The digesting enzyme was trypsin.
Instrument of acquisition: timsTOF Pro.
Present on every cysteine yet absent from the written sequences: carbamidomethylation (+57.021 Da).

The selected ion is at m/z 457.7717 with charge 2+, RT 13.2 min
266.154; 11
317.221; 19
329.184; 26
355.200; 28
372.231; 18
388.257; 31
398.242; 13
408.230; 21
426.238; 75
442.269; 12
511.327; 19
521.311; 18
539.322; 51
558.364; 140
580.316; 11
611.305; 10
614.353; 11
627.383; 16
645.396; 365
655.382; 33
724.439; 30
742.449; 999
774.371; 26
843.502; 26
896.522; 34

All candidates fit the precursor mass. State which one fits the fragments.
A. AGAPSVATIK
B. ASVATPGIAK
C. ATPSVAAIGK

Chosen: C (ATPSVAAIGK). The b and y ions that match come to 1 for A, 3 for B and 6 for C.

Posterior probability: 99%
Peaks accounted for: y8 (742.45); y7 (645.40); y6 (558.36); int. PSVAA (426.24); int. PSVAAI (539.32); y4 (388.26); y8-18 (724.44); int. PSVA (355.20); int. SVAA (329.18); y9 (843.50); y3 (317.22); y7-18 (627.38); y5-17 (442.27); b7-18 (580.32)